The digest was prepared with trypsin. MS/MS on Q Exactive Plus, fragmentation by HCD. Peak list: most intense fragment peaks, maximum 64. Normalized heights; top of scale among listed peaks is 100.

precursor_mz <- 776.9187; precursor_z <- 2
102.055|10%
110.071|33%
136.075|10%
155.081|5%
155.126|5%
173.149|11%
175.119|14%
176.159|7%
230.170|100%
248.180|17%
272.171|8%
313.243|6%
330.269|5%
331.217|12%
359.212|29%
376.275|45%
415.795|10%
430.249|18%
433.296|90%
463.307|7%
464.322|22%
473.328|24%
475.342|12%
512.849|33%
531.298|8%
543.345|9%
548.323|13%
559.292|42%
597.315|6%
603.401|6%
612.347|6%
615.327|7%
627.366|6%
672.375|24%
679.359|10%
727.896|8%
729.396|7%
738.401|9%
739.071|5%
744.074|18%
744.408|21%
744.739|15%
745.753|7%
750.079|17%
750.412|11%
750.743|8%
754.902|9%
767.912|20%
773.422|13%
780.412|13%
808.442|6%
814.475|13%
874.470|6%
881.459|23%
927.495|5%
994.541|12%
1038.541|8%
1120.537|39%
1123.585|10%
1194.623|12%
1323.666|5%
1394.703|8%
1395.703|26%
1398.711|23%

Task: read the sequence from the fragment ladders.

Neutral mass 1551.823 Da (precursor m/z 776.9187, 2+).

y fragments, read from the C-terminus, starting with one water and one proton (19.018):
y1 376.275: +357.257 = K(+229.16)
y2 433.296: +57.021 = G
y3 548.323: +115.027 = D
y4 679.359: +131.036 = M
y5 780.412: +101.053 = T
y6 881.459: +101.047 = T
y7 994.541: +113.082 = L/I
y8 1123.585: +129.044 = E
y9 1194.623: +71.038 = A
Step from the last y ion to MH+: 358.21 = E with the terminal +229.16

Stepping through the b ions from the N-terminus, beginning from a proton (1.007):
b1 359.212: +358.205 = E with the terminal +229.16
b2 430.249: +71.037 = A
b3 559.292: +129.043 = E
b4 672.375: +113.083 = L/I
b5 773.422: +101.047 = T
b6 874.470: +101.048 = T
b8 1120.537: +246.067 = perhaps D + M (order unknown)
From the final b ion to the full peptide (MH+, water subtracted): 414.28 = perhaps G + K(+229.16) (order unknown)

Matched peptide: (+229.16)-EAEITTMDGK(+229.16). Calculated mass: 1551.822 Da. These steps cannot tell L from I.

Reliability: high, 99%
Fragment matches:
102.055,Imm-E
230.170,tag ion
331.217,a1
359.212,b1
376.275,y1
430.249,b2
433.296,y2
531.298,a3
548.323,y3
559.292,b3
672.375,b4
679.359,y4
767.912,p-H2O++
773.422,b5
780.412,y5
874.470,b6
881.459,y6
994.541,y7
1120.537,b8
1123.585,y8
1194.623,y9